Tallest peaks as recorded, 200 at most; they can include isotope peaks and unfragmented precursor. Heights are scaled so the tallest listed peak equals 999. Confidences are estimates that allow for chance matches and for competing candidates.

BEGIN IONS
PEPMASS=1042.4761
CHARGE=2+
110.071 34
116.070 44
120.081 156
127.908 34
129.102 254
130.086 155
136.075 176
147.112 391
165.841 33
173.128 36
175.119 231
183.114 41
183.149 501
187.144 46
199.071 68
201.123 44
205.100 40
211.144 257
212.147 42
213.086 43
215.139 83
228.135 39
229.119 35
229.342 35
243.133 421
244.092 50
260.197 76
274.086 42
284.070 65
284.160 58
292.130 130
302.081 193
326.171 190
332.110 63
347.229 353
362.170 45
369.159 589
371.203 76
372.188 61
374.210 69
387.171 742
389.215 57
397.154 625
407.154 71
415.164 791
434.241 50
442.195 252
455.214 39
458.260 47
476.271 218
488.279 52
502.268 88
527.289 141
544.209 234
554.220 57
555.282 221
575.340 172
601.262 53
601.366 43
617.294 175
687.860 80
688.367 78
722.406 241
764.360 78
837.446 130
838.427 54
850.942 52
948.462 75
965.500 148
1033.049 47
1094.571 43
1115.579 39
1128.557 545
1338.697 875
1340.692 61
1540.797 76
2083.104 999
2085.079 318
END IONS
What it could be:
* C[Pyro-carbamidomethyl]GTIESDPIYQDFVESLK (70%)
* other (30%)
Observed mass: 2082.938 Da
Ions assigned: imm(F) = 120.081; y1-H2O = 129.102; y1-NH3 = 130.086; imm(Y) = 136.075; y1 = 147.112; internal-SL-CO = 173.128; internal-SL-H2O = 183.114; internal-PI-CO = 183.149; internal-TI-CO = 187.144; internal-SL = 201.123; internal-PI = 211.144; internal-PI+i = 212.147; internal-DP = 213.086; internal-TI = 215.139; internal-VE = 229.119; internal-IE = 243.133; internal-QD = 244.092; y2 = 260.197; a3 = 274.086; b3-H2O = 284.070; internal-YQ = 292.130; b3 = 302.081; internal-DPI = 326.171; internal-ESD = 332.110; y3 = 347.229; internal-DFV = 362.170; internal-PIY = 374.210; a4 = 387.171; b4-H2O = 397.154; internal-YQD = 407.154; b4 = 415.164; y4-H2O = 458.260; y4 = 476.271; internal-PIYQ = 502.268; b5 = 544.209; internal-YQDF = 554.220; y5 = 575.340; internal-PIYQD = 617.294; y6 = 722.406; internal-PIYQDF = 764.360; y8-NH3 = 948.462; y8 = 965.500; y9 = 1128.557; y11 = 1338.697

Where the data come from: Organisms in this study: Spodoptera frugiperda and Trichoplusia ni. The digest was prepared with trypsin. Fragment m/z values are singly charged equivalents where a charge could be assigned, and as recorded otherwise.